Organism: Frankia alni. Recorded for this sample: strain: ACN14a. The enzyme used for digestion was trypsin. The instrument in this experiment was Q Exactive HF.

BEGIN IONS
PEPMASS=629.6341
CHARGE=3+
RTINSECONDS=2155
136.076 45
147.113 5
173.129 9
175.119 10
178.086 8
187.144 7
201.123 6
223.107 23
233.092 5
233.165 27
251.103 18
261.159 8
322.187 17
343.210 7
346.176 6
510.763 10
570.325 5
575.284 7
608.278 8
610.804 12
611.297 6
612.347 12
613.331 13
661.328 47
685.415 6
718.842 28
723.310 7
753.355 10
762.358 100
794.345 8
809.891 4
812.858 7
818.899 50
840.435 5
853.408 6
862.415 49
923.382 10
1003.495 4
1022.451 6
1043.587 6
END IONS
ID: YSISDTAEYGDVTRGPR - high
Modifications: none
Formula: C80H123N23O30
Monoisotopic mass: 1885.8806 Da
Share of listed intensity explained: 75%
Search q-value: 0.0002
Matched peaks: 762.358 is y_14++ | 818.899 is y_15++ | 862.415 is y_16++ | 661.328 is y_12++ | 136.076 is Y immonium | 718.842 is y_13++ | 223.107 is a_2 | 251.103 is b_2 | 610.804 is y_11++ | 510.763 is y_9++ | 753.355 is y_14-H2O++ | 175.119 is y_1 | 173.129 is int. SI-CO | 575.284 is y_10++ | 343.210 is y_6++ | 685.415 is y_6 | 201.123 is int. SI | 853.408 is y_16-H2O++ | 346.176 is b_3-H2O | 840.435 is y_8-NH3 | 233.092 is b_2-H2O | 1003.495 is y_9-NH3 | 809.891 is y_15-H2O++